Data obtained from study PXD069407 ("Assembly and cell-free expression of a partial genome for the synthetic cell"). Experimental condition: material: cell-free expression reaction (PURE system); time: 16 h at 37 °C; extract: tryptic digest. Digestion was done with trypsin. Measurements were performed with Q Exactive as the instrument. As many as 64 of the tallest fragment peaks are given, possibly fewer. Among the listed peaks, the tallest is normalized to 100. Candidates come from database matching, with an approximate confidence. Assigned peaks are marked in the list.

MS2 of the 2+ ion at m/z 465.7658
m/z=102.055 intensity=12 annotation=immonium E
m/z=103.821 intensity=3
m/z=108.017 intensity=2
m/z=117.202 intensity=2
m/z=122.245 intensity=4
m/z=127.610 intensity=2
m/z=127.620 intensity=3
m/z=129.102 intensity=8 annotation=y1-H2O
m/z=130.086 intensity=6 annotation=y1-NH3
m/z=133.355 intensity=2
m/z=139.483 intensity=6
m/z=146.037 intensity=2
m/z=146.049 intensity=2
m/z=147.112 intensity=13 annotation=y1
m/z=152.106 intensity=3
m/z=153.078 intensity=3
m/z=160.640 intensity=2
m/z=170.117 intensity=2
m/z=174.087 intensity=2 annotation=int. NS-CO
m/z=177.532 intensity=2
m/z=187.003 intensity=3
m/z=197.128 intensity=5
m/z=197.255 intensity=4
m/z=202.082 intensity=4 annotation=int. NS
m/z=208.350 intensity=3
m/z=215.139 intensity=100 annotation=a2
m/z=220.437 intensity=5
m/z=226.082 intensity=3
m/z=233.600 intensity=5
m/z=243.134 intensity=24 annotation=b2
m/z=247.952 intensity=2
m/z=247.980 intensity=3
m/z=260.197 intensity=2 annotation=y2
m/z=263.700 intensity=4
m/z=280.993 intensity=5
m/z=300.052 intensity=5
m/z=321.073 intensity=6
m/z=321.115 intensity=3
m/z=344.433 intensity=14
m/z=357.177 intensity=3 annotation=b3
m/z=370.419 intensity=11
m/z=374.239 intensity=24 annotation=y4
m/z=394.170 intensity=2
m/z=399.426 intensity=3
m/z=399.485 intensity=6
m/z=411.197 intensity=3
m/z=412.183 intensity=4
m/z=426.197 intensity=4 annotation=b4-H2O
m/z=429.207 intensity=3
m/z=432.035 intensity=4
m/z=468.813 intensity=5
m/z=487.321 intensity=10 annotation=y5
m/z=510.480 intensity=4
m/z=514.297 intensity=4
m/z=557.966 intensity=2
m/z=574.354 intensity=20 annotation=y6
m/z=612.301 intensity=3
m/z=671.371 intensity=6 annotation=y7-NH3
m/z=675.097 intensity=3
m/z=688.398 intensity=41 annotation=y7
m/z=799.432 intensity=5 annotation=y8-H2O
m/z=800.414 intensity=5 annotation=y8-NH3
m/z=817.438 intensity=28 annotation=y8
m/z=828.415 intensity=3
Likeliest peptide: LENSLGGIK (confident, 99%)
Mods: none
Chemical formula: C40H71N11O14
Error: -1.2 ppm
Cleavages seen: 7 of 8
Protein: Small ribosomal subunit protein uS2 (rpsB, P0A7V2)
Precursor neutral mass: 929.517 Da
Residues whose order the peaks leave open: none